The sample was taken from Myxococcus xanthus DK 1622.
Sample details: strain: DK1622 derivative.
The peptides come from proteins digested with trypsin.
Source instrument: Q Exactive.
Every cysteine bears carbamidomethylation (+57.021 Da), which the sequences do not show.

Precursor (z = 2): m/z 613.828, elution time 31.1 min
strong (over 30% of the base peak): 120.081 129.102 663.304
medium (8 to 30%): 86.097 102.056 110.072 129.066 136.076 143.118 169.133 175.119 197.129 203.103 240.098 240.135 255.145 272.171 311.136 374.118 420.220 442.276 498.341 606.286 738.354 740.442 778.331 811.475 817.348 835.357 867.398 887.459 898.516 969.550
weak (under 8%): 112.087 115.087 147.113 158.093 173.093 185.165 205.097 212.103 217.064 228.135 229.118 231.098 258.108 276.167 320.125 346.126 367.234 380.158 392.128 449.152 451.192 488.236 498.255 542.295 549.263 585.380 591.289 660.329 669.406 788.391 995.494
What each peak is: y1+ +R = 175.119; y4+ +PAV = 442.276; y6+ +NI = 669.406; y7+ +A = 740.442; y8+ +A = 811.475; y9+ +S = 898.516; y10+ +A = 969.550; b2+ +EQ = 258.108; y1-NH3+ = 158.093; b2-H2O+ = 240.098; b3-H2O+ = 311.136; a1+ = 102.056; immonium L/I = 86.097; immonium R-NH3 = 112.087
Rank 1: EQASAANIPAVR
Estimated confidence: confident, 99%
Elemental formula: C51H87N17O18
Share of listed intensity explained: 24%
Protein match: Polyketide synthase (MXAN_4528, Q1D3S7)
Residues: 1708-1719
Protein's organism: Myxococcus xanthus
Measured neutral mass: 1225.641 Da
Residues whose order the peaks leave open: E1-Q2, N7-I8, P9-V11
Probable co-eluting peptide: TEKEFTWER, charge 2, m/z 613.30; its peaks: b2+ = 231.098; b4+ = 488.236; y4+ = 591.289; y5+ = 738.354; y6+ = 867.398; y7+ = 995.494